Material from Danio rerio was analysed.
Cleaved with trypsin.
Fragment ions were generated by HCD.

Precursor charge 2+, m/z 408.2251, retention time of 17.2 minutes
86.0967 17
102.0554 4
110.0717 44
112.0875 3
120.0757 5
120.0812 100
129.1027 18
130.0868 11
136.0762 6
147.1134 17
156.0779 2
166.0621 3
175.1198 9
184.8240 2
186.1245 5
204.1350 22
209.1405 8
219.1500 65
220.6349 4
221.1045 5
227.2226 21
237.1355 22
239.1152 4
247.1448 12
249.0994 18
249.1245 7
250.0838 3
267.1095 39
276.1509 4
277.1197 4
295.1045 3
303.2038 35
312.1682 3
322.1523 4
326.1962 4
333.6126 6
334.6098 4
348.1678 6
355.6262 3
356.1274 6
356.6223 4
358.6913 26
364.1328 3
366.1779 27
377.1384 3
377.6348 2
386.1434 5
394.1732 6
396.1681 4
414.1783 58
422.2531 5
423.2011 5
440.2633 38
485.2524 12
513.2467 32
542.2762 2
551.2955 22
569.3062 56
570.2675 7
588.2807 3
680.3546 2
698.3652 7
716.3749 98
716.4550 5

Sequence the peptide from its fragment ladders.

Neutral mass 814.436 Da (precursor m/z 408.2251, 2+).

The y ions, taken from the C-terminus, build up from water plus a proton (19.018):
y1 147.1134: +128.0956 = K
y2 204.1350: +57.0216 = G
y3 303.2038: +99.0688 = V
y4 440.2633: +137.0595 = H
y5 569.3062: +129.0429 = E
y6 716.3749: +147.0687 = F
Remainder from the last y ion to MH+: 99.07 = V

b series (read from the N-terminus; start 1.007, a proton):
b2 247.1448: +246.1375 = a gap consistent with F + V
b4 513.2467: +266.1019 = a gap consistent with E + H
From the last b ion to the whole peptide (MH+, less water): 284.19 = a gap consistent with K + R

matched_peptide = VFEHVGK; calculated_mass = 814.434 Da.

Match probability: 0.99
Marked peaks: y1+ (147.1134), y2+ (204.1350), y3+ (303.2038), y4+ (440.2633), y4++ (220.6349), y5+ (569.3062), y6+ (716.3749), y6++ (358.6913), b2+ (247.1448), b4+ (513.2467), y1-H2O+ (129.1027), y1-NH3+ (130.0868), y2-H2O+ (186.1245), y4-H2O+ (422.2531), y5-H2O+ (551.2955), y5-H2O++ (276.1509), y6-H2O+ (698.3652), a2+ (219.1500), a4+ (485.2524), internal HV-CO (209.1405), internal HV (237.1355), internal EH-CO (239.1152), internal EH-H2O (249.0994), internal FE-CO (249.1245), internal EH (267.1095), internal FE (277.1197), internal EHV-H2O (348.1678), internal EHV (366.1779), internal FEH-H2O (396.1681), internal FEH (414.1783), internal EHVG (423.2011), imm E (102.0554), imm H (110.0717), imm F (120.0812)